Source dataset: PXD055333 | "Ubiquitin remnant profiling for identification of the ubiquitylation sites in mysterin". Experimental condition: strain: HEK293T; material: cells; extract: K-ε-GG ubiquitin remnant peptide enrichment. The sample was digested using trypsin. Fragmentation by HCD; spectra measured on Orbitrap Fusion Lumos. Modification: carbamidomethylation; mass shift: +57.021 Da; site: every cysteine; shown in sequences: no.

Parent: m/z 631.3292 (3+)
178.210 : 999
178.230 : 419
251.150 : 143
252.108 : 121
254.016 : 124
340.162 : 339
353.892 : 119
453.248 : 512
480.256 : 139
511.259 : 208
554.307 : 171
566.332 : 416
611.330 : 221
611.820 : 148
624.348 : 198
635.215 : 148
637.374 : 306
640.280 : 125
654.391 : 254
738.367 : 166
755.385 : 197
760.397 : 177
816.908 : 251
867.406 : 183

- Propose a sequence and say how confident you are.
  TTHLIAK(gg)EEMIHNLQ [99%]

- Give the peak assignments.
  251.150 HL internal | 252.108 HN internal | 340.162 b3 | 453.248 b4 | 511.259 y4 | 566.332 b5 | 624.348 y5 | 637.374 b6 | 738.367 y6-NH3 | 755.385 y6 | 816.908 b13++ | 867.406 y7-NH3

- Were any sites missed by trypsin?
  Missed cleavages: none.

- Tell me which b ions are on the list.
  b3, b4, b5, b6 and b13.

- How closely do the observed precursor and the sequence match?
  Taking 631.3280 as the calculated m/z, the error equals +1.9 ppm.

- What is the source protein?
  26S proteasome non-ATPase regulatory subunit 12 (PSMD12, O00232), residues 442 to 456.